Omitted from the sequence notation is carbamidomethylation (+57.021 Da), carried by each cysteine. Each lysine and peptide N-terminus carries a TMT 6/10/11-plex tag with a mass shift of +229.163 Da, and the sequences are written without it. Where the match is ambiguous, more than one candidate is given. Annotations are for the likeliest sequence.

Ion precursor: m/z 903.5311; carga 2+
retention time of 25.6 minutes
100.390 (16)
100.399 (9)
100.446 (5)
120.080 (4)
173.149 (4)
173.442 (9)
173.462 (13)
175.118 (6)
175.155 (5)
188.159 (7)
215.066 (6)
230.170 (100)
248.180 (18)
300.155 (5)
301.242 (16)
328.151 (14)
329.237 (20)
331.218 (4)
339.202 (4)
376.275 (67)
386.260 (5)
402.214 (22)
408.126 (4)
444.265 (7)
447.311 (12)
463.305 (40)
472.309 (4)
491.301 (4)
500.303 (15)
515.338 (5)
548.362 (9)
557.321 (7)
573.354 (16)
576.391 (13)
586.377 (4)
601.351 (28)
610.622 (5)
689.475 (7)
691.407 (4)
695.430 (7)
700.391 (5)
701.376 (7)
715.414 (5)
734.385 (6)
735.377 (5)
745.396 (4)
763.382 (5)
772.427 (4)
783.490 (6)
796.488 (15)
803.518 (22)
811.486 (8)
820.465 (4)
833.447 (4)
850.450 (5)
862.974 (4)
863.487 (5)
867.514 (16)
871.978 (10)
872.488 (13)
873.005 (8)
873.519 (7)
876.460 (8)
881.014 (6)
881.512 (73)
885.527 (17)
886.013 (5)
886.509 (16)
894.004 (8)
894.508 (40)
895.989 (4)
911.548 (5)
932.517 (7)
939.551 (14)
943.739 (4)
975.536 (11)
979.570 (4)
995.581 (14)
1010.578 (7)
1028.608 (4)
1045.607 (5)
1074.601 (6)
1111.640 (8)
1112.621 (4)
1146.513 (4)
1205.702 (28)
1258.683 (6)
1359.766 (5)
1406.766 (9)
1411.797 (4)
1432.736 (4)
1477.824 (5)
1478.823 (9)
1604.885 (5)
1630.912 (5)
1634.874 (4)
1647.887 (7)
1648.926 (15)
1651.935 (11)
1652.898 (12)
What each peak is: 376.275: y1; 447.311: y2; 548.362: y3; 695.430: y4; 796.488: y5; 867.514: y6; 995.581: y7; 1205.702: y9; 1477.824: y12; 329.237: b1; 386.260: b2; 500.303: b3; 601.351: b4; 811.486: b6; 939.551: b7; 1010.578: b8; 1111.640: b9; 1258.683: b10; 1359.766: b11; 301.242: a1; 472.309: a3; 573.354: a4; 783.490: a6; 911.548: a7; 894.508: parent-H2O^2+; 339.202: int PIQ; 120.080: imm(F); 230.170: whole tag; 1478.823: y12 iso1
Interpretation: VGNTPIQATFTAK (99%)
Mods: only the fixed ones
Formula: C76[13C]8H138N18[15N]2O23
Calculated mass: 1805.0453 Da
Bonds covered: 11 of 12
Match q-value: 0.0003
Likely also present: GDPTYLVVENDK (2+, m/z 904.50): 491.301: y2; 734.385: y4; 763.382: b5; 975.536: b7; 1045.607: y7; 1074.601: b8; 1406.766: y10

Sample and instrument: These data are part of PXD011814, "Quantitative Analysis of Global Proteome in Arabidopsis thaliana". The sample is from Arabidopsis thaliana. The digest was prepared with trypsin. MS instrument: Q Exactive | fragmentation: HCD.